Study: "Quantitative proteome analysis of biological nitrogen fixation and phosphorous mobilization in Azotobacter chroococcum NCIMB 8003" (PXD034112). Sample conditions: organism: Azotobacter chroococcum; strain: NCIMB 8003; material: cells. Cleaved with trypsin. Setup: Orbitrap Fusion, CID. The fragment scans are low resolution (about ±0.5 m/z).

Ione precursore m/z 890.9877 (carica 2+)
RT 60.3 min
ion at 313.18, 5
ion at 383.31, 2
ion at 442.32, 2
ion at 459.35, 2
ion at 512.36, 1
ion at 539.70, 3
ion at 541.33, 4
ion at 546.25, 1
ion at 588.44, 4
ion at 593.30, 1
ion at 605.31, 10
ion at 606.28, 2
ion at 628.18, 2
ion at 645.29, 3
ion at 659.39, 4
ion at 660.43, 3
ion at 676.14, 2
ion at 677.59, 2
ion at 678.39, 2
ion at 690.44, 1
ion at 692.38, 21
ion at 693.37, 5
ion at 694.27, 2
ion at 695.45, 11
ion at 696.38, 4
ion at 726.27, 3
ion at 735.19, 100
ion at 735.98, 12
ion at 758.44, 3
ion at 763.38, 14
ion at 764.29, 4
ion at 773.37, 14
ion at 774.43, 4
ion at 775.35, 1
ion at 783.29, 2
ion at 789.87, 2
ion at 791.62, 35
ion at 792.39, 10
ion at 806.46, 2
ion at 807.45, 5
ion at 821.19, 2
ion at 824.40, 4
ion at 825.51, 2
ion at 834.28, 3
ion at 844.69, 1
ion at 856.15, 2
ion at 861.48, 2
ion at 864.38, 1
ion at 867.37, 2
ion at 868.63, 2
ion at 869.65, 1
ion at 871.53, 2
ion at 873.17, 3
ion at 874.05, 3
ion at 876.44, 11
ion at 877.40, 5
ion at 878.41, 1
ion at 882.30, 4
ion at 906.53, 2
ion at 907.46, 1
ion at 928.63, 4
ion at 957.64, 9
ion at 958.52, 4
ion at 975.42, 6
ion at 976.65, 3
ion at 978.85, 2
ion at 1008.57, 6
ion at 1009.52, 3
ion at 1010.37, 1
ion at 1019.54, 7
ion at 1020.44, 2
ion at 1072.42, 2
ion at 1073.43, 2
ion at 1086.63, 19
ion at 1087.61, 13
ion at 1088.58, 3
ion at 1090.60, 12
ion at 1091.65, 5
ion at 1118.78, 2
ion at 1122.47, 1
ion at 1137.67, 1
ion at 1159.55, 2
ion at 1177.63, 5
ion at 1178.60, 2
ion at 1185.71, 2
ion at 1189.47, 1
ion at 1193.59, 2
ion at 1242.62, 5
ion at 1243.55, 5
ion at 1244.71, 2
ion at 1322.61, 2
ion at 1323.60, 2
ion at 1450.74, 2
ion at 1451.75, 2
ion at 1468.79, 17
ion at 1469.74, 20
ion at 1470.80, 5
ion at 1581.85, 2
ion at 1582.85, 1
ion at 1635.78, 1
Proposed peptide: AQLPEGVEALNAEQLAK
P(correct): 0.99
Theoretical neutral mass: 1779.9367 Da
Precursor mass error: +13.6 ppm
Intensity explained: 51%
Measured neutral mass: 1779.961 Da
Residues the ladder does not order: A1-Q2, P4-E5, A9-L10, Q14-K17
Fragment ions:
| m/z | ion |
|---|---|
| 313.18 | b3 |
| 442.32 | y4-17 |
| 459.35 | y4 |
| 588.44 | y5 |
| 659.39 | y6 |
| 695.45 | b7 |
| 696.38 | b7 iso1 |
| 735.19 | y14^2 |
| 773.37 | y7 |
| 774.43 | y7 iso1 |
| 791.62 | y15^2 |
| 806.46 | b8-18 |
| 807.45 | b8-17 |
| 824.40 | b8 |
| 825.51 | b8 iso1 |
| 957.64 | y9 |
| 958.52 | y9 iso1 |
| 1008.57 | b10 |
| 1009.52 | b10 iso1 |
| 1086.63 | y10 |
| 1087.61 | y10 iso1 |
| 1185.71 | y11 |
| 1193.59 | b12 |
| 1242.62 | y12 |
| 1322.61 | b13 |
| 1323.60 | b13 iso1 |
| 1468.79 | y14 |